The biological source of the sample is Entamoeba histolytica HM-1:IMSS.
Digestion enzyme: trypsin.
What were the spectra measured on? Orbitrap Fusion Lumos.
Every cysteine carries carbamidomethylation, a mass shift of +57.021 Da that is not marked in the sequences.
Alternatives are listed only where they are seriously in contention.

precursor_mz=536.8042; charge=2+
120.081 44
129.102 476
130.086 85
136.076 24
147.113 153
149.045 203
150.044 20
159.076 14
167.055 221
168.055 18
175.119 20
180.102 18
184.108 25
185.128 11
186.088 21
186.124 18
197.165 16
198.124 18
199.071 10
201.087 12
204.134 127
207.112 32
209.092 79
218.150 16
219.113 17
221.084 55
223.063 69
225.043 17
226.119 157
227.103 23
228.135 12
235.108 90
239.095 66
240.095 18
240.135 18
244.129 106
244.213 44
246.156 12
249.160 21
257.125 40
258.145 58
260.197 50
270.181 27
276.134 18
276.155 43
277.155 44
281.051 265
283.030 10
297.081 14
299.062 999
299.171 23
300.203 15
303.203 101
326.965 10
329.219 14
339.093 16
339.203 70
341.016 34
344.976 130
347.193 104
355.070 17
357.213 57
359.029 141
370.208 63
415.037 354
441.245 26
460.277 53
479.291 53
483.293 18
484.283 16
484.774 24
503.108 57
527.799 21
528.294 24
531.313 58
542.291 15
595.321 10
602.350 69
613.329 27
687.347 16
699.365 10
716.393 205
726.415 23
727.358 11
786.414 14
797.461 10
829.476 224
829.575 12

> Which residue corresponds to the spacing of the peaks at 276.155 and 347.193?
The gap amounts to 71.038; the matching residue is alanine (A) at residue mass 71.037.

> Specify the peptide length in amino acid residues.
10 residues long.

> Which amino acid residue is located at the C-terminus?
Lysine [K].

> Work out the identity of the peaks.
129.102	y1-H2O
130.086	y1-NH3
147.113	y1
226.119	b2-H2O
227.103	b2-NH3
244.129	b2
257.125	int(NAA)
258.145	y2-H2O
276.155	y2
299.171	int(LNA)
329.219	a3
339.203	b3-H2O
347.193	y3
357.213	b3
370.208	int(LNAA)
460.277	y4
479.291	y9++
527.799	precursor-H2O++
528.294	precursor-NH3++
531.313	y5
542.291	b5
595.321	b6-H2O
602.350	y6
613.329	b6
699.365	y7-NH3
716.393	y7
726.415	b7
829.476	y8

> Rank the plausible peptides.
DKLNAAIAEK
How sure: 99%

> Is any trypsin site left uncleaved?
The number of missed sites is 1: after K2.